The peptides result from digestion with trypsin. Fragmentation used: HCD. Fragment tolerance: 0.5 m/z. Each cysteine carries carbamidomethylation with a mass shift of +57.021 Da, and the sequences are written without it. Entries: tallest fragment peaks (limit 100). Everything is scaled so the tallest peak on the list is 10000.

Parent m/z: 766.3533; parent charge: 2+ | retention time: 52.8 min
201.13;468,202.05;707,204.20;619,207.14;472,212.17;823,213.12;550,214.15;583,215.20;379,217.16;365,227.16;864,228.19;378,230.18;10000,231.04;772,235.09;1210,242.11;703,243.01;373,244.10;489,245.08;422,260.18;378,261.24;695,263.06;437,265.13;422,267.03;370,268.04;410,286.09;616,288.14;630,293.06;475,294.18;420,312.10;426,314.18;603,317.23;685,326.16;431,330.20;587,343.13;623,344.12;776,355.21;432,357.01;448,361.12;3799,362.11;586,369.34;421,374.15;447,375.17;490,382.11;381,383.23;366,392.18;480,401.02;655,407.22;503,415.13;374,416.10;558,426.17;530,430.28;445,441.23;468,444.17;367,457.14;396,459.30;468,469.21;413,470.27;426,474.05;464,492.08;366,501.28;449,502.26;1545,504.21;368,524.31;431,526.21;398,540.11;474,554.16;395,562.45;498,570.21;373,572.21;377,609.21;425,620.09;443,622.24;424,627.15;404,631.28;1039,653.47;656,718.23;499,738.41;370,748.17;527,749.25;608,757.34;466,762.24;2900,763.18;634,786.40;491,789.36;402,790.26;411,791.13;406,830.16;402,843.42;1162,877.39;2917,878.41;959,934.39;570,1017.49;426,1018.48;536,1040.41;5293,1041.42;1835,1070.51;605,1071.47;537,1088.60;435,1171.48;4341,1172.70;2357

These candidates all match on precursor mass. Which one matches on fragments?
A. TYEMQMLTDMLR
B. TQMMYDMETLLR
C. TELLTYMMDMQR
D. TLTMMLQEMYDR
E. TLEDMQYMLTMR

B (TQMMYDMETLLR).

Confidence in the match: very strong
Assigned peaks: 288.14 is y2+; 502.26 is y4+; 631.28 is y5+; 762.24 is y6+; 877.39 is y7+; 1040.41 is y8+; 1171.48 is y9+; 230.18 is b2+; 361.12 is b3+; 492.08 is b4+; 212.17 is b2-H2O+; 343.13 is b3-H2O+; 344.12 is b3-NH3+; 474.05 is b4-H2O+; 202.05 is a2+; 362.11 is b3+ isotope; 763.18 is y6+ isotope; 878.41 is y7+ isotope; 1041.42 is y8+ isotope